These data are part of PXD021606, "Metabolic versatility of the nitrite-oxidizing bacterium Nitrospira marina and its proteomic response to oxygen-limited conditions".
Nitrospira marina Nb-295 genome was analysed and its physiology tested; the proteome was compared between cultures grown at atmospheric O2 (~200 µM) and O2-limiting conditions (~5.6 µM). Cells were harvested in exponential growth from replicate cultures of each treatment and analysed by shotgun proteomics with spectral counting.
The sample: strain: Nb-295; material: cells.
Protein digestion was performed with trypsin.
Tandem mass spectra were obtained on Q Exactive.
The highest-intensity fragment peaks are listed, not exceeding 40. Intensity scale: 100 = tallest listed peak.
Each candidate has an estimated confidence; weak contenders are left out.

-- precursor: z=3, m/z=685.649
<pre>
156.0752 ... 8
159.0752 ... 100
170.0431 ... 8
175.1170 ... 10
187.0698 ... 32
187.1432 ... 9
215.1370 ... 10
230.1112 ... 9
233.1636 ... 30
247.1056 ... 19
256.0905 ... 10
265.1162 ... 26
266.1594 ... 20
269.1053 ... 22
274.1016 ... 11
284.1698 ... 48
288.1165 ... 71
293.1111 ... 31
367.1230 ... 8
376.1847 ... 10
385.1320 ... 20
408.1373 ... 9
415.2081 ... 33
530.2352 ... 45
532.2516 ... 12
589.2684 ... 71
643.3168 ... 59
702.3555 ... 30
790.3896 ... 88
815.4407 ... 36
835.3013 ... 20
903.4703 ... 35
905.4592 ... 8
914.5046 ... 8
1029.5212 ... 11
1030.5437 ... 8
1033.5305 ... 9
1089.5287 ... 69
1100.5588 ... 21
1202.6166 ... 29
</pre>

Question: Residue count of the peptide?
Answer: The peptide is 18 residues long.

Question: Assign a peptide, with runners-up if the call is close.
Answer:
1. TGEYEDGTLGEIFLDMHK, 0.90

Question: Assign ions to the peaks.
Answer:
- 159.0752: b2
- 187.0698: internal-GE
- 187.1432: internal-TL-CO
- 215.1370: internal-TL
- 256.0905: internal-DGT-H2O
- 265.1162: internal-EY-CO
- 266.1594: y2-H2O
- 269.1053: internal-MH
- 274.1016: internal-DGT
- 284.1698: y2
- 288.1165: b3
- 293.1111: internal-EY
- 376.1847: internal-FLD
- 408.1373: internal-YED
- 415.2081: y3
- 530.2352: y4
- 643.3168: y5
- 790.3896: y6
- 835.3013: b8-H2O
- 903.4703: y7
- 1089.5287: y9
- 1202.6166: y10